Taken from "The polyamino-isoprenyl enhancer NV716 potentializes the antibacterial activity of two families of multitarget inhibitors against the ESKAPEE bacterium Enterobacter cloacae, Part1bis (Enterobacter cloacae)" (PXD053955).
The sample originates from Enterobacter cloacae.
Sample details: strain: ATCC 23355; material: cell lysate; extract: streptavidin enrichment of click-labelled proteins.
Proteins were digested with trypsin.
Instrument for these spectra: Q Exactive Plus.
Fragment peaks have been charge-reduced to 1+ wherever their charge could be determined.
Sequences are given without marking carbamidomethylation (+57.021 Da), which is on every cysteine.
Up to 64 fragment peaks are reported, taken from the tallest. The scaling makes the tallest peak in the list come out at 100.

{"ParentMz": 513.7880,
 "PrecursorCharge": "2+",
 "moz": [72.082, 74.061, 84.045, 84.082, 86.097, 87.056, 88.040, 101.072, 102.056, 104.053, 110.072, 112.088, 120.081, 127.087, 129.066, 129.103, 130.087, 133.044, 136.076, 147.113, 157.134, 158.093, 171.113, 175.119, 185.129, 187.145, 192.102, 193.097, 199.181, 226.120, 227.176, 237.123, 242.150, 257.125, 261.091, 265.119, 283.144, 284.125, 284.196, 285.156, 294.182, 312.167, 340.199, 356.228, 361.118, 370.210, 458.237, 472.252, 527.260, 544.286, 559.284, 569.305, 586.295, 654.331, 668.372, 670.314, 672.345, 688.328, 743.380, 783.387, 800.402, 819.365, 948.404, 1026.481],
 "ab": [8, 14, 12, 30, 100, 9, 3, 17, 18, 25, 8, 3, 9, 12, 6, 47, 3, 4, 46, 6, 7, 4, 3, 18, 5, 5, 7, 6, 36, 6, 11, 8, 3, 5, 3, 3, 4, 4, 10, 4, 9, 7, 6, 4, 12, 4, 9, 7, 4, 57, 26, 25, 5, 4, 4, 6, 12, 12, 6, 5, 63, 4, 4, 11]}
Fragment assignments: 86.097 = imm L/I; 800.402 = y8; 544.286 = y5; 199.181 = a2; 175.119 = y1; 101.072 = imm Q; 84.045 = imm Q-NH3; 672.345 = y6; 227.176 = b2; 284.196 = b3; 743.380 = y7; 257.125 = internal GAQ; 527.260 = y5-NH3; 158.093 = y1-NH3; 370.210 = internal LGAQ; 654.331 = y6-H2O; 242.150 = internal LGA; 112.088 = imm R-NH3
Peptide: LLGAQPGSQR
How sure: confident, 99%
Close rivals: none found
Intensity explained: 44%
Backbone bonds with an ion: 5 of 9
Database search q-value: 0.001
Protein match: RecBCD enzyme subunit RecD (recD, A0A7H8UDK7)
Position in protein: 242-251
Species: Enterobacter cloacae
Neutral mass: 1025.561 Da